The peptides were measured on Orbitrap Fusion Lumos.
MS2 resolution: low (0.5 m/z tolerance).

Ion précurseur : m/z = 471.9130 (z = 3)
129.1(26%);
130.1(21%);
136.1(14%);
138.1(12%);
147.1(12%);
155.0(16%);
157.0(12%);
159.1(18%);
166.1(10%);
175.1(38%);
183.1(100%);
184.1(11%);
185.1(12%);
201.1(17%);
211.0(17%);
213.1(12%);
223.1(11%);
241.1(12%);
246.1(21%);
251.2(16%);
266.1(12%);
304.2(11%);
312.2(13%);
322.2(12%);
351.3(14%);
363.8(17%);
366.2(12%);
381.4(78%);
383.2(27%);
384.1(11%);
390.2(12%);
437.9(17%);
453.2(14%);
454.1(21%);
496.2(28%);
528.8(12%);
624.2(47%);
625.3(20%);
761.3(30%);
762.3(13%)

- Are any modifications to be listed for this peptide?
  Yes. Modification list: ammonia loss on the N-terminus.

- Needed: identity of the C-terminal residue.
  Arginine, written R.

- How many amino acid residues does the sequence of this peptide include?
  Residue count: 12.

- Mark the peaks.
  175.1 (y1 +R) | 246.1 (y2 +A) | 383.2 (y3 +H) | 496.2 (y4 +L) | 624.2 (y5 +Q) | 761.3 (y6 +H) | 381.4 (y6(2+)) | 437.9 (y7(2+) +L) | 211.0 (b2 +(-nh3)-QV) | 157.0 (y1-H2O) | 366.2 (y3-NH3) | 183.1 (a2) | 312.2 (a3) | 625.3 (y5 M+1) | 762.3 (y6 M+1)

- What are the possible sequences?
  (-nh3)-QVEEALHQLHAR
Conf.: 99%